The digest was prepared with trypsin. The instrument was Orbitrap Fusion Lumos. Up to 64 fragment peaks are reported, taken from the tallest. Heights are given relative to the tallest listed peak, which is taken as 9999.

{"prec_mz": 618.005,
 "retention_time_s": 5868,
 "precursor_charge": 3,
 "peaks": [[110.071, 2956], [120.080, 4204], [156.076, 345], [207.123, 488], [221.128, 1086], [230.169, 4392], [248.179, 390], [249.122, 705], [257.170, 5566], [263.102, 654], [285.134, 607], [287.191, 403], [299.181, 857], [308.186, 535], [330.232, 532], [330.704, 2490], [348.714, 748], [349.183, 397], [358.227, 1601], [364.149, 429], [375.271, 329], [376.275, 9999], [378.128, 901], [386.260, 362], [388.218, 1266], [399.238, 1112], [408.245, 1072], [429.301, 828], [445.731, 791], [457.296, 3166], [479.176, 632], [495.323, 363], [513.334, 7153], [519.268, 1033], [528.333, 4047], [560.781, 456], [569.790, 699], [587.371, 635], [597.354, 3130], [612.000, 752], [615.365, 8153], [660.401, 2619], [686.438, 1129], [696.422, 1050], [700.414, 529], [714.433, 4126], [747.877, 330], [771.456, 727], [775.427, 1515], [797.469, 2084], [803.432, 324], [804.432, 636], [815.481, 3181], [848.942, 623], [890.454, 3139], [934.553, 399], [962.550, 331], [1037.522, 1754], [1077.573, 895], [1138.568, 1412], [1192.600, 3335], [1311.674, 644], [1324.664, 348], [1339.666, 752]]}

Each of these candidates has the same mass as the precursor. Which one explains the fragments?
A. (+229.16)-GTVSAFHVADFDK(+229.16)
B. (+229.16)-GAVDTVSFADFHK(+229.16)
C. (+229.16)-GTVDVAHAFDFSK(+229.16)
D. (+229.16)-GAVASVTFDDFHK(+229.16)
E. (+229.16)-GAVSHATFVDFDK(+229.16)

The answer is (+229.16)-GAVASVTFDDFHK(+229.16), option D.

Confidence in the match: very strong, 99%
Annotation:
m/z 376.275: y1
m/z 513.334: y2
m/z 257.170: y2²⁺
m/z 660.401: y3
m/z 330.704: y3²⁺
m/z 775.427: y4
m/z 388.218: y4²⁺
m/z 890.454: y5
m/z 445.731: y5²⁺
m/z 1037.522: y6
m/z 519.268: y6²⁺
m/z 1138.568: y7
m/z 569.790: y7²⁺
m/z 1324.664: y9
m/z 287.191: b1
m/z 358.227: b2
m/z 457.296: b3
m/z 528.333: b4
m/z 615.365: b5
m/z 714.433: b6
m/z 815.481: b7
m/z 962.550: b8
m/z 1077.573: b9
m/z 1192.600: b10
m/z 1339.666: b11
m/z 495.323: y2-H2O
m/z 560.781: y7-H2O²⁺
m/z 597.354: b5-H2O
m/z 696.422: b6-H2O
m/z 797.469: b7-H2O
m/z 330.232: a2
m/z 429.301: a3
m/z 587.371: a5
m/z 686.438: a6
m/z 934.553: a8
m/z 1311.674: a11
m/z 612.000: prec-H2O³⁺
m/z 221.128: internal TF-CO
m/z 249.122: internal TF
m/z 263.102: internal FD
m/z 285.134: internal FH
m/z 364.149: internal TFD
m/z 378.128: internal FDD
m/z 479.176: internal TFDD
m/z 110.071: imm H
m/z 120.080: imm F
m/z 230.169: cleaved tag